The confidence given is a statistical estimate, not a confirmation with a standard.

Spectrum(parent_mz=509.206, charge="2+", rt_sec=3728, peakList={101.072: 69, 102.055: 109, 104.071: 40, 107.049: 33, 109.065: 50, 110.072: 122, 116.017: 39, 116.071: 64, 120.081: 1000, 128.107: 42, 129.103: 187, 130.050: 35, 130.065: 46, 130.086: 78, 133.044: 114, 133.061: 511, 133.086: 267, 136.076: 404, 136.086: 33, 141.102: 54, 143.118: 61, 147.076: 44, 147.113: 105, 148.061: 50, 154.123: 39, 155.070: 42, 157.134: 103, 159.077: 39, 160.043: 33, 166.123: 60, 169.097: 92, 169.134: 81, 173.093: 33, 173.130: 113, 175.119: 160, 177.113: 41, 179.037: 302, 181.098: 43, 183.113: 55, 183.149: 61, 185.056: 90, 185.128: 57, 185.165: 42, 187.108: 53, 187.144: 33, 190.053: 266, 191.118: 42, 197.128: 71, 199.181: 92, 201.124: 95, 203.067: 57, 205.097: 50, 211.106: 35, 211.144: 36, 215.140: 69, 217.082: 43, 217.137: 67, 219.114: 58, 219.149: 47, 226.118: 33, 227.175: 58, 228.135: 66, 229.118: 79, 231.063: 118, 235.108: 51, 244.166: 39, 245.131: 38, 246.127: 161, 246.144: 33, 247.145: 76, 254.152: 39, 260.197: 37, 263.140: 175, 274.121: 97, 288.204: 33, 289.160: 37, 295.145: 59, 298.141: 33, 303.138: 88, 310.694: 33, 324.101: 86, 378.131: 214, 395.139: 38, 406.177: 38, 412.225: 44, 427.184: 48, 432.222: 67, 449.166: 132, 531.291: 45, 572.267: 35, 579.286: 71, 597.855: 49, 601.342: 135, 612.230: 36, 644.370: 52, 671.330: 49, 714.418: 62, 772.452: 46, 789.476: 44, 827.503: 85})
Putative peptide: DDFAYC[Carbamidomethyl]LN
Reliability: high
Bonds covered: 6 of 7
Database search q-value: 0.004
Observed mass: 1016.397 Da
Specificity: one end was not made by the enzyme
Ion assignments: y1+ at 133.061, y2+ at 246.144, y3+ at 406.177, b2+ at 231.063, b3+ at 378.131, b4+ at 449.166, b5+ at 612.230, y2-H2O+ at 228.135, y2-NH3+ at 229.118, a2+ at 203.067, int(AYC[Carbamidomethyl]) at 395.139, immonium F at 120.081, immonium C(cam) at 133.044, immonium Y at 136.076

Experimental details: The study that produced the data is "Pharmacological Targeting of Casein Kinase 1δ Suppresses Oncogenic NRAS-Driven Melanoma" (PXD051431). Sample organism: Homo sapiens. Conditions of this sample: strain: SK-MEL-103; material: cells; treatment: bait: empty vector (FLAG-S); extract: tandem affinity purification (anti-FLAG then S-protein). Digestion enzyme: trypsin. Run on Q Exactive, fragmented with HCD.